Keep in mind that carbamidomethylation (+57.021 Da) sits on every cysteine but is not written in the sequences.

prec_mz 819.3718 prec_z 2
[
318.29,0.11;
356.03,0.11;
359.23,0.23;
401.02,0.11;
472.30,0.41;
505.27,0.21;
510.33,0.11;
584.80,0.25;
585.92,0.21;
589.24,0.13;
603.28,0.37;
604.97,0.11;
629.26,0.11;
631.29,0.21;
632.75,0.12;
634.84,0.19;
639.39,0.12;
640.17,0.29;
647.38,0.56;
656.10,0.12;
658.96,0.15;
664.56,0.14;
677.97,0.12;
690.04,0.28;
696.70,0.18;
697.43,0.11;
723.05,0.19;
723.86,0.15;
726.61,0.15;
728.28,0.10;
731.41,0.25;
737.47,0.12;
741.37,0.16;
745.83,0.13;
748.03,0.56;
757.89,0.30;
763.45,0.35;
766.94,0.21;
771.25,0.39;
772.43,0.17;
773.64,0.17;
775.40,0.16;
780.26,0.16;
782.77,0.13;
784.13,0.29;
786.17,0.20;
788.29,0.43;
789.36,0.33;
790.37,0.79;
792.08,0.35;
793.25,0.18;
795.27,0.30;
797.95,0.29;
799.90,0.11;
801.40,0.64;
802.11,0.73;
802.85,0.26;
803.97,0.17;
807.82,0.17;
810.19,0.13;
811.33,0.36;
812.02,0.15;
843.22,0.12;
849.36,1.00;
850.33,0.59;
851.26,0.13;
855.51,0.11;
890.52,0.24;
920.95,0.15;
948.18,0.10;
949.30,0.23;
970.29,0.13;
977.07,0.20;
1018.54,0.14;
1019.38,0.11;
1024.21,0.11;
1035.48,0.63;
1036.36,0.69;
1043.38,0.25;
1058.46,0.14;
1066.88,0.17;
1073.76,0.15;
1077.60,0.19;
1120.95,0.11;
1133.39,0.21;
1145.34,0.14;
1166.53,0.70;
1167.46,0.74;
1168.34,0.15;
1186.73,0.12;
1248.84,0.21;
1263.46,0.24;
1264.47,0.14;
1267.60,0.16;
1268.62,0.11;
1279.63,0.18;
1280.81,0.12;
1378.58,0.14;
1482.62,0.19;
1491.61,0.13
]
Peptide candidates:
- TGAELMSVTNEDENK, 0.99
Modified residues: none | Chemical formula: C65H108N18O29S | Mass error: +2.5 ppm | Share of listed intensity explained: 21% | Cleavages seen: 7 of 14 | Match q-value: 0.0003 | Precursor neutral mass: 1636.729 Da
Labelled peaks:
359.23: b4
472.30: b5
505.27: y4
603.28: b6
811.33: precursor-NH3^2
849.36: y7
850.33: y7+i
890.52: b9
1035.48: y9
1166.53: y10
1279.63: y11
1280.81: y11+i
1491.61: b14

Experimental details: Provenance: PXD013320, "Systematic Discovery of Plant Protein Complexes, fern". The sample originates from Ceratopteris richardii. The protease used was trypsin. Spectra from Orbitrap Fusion. Fragment m/z values are accurate only to about 0.5.